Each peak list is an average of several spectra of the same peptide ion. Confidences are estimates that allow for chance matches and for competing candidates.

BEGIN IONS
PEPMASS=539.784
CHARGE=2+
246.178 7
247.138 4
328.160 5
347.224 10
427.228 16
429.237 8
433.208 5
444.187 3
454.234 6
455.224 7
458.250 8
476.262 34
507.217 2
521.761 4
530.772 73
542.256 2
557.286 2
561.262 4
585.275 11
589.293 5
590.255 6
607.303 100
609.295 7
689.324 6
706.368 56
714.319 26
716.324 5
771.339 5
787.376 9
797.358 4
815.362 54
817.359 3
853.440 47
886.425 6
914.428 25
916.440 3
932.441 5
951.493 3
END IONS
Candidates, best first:
  QPFVMETVK (0.99)
PTMs: none
Chemical formula: C49H79N11O14S
Theoretical neutral mass: 1077.5529 Da
Bonds covered: 7 of 8
Residues whose order the peaks leave open: Q1-P2
Peak assignments:
246.18 y2+
347.22 y3+
476.26 y4+
607.30 y5+
706.37 y6+
853.44 y7+
932.44 b8+
458.25 y4-H2O+
589.29 y5-H2O+
454.23 b4-H2O+
455.22 b4-NH3+
585.28 b5-H2O+
714.32 b6-H2O+
815.36 b7-H2O+
914.43 b8-H2O+
530.77 prec-H2O++
247.14 int FV
507.22 int FVME

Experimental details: This sample is of Zea mays origin. Fragmentation = CID.